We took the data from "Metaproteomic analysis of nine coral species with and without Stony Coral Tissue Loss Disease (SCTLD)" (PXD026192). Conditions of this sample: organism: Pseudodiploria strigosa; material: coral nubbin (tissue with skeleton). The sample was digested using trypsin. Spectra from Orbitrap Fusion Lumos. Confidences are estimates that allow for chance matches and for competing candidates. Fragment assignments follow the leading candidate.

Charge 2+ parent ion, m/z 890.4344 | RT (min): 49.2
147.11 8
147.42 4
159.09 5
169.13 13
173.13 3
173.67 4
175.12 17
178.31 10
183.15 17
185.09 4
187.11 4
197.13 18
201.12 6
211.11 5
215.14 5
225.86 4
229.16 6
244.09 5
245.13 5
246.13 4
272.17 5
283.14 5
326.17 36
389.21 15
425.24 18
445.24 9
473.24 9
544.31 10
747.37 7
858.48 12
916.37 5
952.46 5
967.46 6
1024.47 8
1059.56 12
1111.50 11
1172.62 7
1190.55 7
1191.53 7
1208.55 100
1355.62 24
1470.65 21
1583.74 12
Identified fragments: a2+ at 169.13, y1+ at 175.12, int PS at 185.09, b2+ at 197.13, int PID at 326.17, y3+ at 389.21, b4+ at 425.24, int PIDF at 473.24, y7+ at 747.37, y9+ at 967.46, y10+ at 1024.47, y11+ at 1111.50, y12-H2O+ at 1190.55, y12-NH3+ at 1191.53, y12+ at 1208.55, y13+ at 1355.62, y14+ at 1470.65, y15+ at 1583.74
Possible sequences:
#1 VPIDFPSGGYSGVDVDR: 0.99
Mods: none | Chemical formula: C79H118N20O27 | Mass error: +3.8 ppm | Share of listed intensity explained: 67%